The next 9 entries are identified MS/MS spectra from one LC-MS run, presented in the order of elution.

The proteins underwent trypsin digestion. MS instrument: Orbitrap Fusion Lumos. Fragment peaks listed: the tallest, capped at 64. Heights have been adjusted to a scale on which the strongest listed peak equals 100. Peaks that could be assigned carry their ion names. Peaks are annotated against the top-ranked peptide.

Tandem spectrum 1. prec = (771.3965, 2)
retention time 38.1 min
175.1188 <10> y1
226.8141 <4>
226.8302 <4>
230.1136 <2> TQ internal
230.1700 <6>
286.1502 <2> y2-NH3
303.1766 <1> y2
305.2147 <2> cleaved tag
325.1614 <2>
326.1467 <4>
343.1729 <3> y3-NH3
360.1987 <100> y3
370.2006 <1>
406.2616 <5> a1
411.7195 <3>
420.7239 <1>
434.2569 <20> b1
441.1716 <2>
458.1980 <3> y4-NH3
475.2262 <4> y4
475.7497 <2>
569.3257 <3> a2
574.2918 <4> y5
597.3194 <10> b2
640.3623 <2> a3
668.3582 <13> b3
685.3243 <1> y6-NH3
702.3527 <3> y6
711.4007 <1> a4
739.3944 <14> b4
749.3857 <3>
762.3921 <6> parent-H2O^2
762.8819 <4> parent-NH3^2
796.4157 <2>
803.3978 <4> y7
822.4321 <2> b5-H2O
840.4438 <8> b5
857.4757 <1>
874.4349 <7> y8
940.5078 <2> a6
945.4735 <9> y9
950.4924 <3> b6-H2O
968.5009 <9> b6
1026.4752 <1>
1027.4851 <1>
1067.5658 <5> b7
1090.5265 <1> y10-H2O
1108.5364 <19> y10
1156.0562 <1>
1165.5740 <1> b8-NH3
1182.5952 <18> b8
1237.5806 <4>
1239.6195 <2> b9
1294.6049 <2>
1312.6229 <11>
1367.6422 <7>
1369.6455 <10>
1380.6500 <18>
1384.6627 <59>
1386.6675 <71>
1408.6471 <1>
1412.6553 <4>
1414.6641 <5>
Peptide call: (tmtpro)-EYAATQVDGQR, 99%

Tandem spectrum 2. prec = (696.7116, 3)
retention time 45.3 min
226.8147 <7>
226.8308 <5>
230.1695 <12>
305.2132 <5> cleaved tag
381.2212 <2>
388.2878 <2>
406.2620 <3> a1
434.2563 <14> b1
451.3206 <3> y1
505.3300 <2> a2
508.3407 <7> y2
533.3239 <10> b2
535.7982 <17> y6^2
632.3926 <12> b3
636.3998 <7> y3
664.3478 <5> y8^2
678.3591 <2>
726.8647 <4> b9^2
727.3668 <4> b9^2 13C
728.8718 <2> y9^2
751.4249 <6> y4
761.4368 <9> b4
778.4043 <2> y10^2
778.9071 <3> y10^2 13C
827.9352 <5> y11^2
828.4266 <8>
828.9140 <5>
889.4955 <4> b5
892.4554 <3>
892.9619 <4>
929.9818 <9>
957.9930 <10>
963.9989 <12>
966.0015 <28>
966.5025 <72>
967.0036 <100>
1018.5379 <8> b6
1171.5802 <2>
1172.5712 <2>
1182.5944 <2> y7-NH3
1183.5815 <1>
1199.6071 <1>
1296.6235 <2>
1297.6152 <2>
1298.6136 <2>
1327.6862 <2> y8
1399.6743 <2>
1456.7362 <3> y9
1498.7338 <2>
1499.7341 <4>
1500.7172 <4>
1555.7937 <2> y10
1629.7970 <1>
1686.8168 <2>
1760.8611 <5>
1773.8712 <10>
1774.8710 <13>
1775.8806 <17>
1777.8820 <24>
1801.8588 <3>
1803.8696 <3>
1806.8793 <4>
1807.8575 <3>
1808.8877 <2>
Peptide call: (tmtpro)-EVVEQEYRDQGK(tmtpro), 99%

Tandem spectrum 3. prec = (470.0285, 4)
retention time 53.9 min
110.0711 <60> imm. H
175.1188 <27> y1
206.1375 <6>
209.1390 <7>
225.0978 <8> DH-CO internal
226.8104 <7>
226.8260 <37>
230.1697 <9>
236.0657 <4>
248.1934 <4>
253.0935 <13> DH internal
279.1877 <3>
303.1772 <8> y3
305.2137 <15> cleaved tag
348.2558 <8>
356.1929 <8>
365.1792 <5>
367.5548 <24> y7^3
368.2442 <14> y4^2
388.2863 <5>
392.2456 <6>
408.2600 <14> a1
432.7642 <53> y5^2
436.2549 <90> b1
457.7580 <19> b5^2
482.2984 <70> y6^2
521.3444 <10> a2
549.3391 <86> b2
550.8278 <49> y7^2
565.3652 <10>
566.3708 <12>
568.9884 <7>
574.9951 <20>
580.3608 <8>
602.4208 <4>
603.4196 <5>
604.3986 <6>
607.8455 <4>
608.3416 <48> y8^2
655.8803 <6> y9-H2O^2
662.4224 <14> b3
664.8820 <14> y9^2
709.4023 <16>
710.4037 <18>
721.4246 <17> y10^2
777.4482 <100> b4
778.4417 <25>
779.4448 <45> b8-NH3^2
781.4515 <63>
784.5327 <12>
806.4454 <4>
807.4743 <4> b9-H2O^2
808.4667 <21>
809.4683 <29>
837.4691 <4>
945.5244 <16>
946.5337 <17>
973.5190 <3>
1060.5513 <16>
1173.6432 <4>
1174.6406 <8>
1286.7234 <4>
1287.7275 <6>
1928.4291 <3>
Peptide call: (tmtpro)-MLIDHVEK(tmtpro)GAR, 99%

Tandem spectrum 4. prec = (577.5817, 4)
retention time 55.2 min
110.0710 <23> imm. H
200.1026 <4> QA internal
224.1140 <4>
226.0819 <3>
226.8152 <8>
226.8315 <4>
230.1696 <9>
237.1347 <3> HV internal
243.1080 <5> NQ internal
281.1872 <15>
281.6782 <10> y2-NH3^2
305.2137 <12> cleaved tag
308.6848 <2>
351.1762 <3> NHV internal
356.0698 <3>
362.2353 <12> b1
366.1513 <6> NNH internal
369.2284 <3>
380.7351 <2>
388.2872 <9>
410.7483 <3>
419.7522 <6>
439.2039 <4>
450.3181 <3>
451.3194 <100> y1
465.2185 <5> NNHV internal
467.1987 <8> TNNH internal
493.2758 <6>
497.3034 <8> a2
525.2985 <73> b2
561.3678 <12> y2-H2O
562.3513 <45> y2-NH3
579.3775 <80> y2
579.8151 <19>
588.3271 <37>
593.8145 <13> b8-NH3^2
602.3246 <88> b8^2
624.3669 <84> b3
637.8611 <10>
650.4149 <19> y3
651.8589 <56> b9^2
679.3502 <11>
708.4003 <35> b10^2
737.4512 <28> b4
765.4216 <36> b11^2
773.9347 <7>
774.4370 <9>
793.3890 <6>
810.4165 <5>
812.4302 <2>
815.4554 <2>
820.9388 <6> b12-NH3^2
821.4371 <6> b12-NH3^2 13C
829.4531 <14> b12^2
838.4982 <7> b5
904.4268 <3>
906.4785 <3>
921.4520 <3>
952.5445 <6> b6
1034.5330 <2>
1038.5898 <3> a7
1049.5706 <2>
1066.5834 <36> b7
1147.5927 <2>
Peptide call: (tmtpro)-GYVLTNNHVINQAQK(tmtpro), 99%

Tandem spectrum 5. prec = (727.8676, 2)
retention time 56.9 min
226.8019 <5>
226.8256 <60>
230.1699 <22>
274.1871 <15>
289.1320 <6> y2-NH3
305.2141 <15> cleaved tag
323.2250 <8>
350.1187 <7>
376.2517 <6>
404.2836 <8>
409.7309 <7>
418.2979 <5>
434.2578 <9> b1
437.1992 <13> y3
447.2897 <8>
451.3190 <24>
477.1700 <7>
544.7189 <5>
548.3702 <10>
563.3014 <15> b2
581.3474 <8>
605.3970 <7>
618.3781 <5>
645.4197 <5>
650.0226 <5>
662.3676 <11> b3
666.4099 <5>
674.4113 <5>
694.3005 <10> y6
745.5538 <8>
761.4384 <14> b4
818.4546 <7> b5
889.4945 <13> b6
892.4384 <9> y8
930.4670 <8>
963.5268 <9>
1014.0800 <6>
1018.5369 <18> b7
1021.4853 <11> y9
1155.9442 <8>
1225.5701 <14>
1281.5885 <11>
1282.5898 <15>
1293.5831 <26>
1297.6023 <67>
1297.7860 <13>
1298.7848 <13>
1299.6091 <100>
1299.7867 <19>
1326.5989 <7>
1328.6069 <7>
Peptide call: (tmtpro)-EEVVGAEMMR, 99%

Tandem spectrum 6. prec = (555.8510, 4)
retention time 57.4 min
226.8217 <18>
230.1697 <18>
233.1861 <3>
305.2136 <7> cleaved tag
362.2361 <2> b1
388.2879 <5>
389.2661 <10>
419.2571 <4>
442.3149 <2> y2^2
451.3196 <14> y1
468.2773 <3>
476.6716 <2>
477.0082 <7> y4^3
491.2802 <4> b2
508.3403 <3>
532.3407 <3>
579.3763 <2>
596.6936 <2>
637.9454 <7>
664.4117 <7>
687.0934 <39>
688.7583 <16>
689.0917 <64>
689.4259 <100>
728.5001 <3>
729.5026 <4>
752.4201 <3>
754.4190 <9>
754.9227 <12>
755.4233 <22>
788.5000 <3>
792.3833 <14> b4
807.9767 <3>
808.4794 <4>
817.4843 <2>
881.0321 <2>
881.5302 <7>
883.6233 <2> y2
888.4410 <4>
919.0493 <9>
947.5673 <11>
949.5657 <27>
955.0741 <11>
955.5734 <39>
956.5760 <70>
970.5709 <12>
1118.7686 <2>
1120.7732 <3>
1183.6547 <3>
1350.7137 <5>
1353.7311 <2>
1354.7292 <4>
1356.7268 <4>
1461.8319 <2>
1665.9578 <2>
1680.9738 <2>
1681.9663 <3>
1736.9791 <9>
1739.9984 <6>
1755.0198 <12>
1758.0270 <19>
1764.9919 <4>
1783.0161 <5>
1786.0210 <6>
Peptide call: (tmtpro)-GEWDK(tmtpro)IK(tmtpro)K(tmtpro), 90%

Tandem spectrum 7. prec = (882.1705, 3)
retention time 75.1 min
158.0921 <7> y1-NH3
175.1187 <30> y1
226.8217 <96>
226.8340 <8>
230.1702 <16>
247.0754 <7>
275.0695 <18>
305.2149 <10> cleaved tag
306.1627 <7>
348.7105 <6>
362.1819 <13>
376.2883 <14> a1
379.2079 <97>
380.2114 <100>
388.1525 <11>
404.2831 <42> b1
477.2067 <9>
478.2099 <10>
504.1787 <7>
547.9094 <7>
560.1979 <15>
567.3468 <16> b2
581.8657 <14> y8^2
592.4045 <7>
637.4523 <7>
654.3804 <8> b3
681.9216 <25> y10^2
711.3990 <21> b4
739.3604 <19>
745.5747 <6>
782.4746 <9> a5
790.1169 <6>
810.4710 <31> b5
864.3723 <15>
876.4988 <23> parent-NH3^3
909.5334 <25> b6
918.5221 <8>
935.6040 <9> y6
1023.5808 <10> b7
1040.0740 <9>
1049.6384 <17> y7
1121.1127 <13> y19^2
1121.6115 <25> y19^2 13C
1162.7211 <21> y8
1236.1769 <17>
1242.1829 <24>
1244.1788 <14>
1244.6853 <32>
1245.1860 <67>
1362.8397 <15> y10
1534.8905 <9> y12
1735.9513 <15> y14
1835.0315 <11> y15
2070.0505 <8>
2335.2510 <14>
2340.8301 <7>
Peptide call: (tmtpro)-VYSGVVNSGDTVLNSVK(tmtpro)AAR, 99%

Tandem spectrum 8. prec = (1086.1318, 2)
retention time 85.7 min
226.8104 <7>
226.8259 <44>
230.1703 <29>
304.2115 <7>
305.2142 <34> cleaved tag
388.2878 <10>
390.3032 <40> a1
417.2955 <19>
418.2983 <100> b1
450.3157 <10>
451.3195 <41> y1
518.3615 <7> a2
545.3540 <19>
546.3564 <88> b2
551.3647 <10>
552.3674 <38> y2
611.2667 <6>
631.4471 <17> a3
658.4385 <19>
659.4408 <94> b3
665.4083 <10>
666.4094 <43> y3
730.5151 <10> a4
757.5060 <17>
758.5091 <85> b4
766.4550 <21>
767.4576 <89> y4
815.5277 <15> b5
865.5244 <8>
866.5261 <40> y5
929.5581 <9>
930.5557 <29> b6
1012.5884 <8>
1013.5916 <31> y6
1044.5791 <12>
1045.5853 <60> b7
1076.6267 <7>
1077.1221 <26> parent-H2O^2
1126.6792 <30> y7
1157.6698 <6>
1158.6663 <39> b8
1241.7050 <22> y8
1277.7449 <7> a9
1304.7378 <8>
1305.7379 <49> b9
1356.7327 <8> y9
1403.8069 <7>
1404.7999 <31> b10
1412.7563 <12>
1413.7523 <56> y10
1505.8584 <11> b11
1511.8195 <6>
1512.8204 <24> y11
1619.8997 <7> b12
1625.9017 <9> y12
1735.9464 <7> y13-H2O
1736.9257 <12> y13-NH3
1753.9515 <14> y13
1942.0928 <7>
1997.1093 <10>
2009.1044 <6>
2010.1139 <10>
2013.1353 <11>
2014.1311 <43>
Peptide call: (tmtpro)-IQLVGDDLFVTNTK(tmtpro), 99%

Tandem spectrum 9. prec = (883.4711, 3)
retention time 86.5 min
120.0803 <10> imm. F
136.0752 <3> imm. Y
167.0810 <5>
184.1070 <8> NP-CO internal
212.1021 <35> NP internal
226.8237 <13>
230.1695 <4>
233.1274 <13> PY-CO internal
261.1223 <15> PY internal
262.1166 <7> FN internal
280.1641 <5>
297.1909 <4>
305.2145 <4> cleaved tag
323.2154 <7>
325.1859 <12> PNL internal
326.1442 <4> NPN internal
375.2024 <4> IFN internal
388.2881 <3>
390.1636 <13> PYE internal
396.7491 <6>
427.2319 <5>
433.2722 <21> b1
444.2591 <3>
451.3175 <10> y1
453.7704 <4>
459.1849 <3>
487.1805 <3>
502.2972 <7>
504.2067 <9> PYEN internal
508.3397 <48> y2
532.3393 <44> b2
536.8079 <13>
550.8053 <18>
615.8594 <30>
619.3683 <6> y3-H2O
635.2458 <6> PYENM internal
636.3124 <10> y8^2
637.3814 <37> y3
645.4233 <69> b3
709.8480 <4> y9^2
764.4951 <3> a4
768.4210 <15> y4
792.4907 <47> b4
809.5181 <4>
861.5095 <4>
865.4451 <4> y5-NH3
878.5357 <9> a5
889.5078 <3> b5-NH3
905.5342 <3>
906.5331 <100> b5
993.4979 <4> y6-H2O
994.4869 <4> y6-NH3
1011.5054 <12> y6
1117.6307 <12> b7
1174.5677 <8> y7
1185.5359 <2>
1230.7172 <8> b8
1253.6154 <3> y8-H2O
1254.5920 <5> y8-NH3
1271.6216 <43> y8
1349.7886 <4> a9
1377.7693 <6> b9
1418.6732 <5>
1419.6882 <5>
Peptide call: (tmtpro)-QVIFNPNLFPYENMEGK(tmtpro), 99%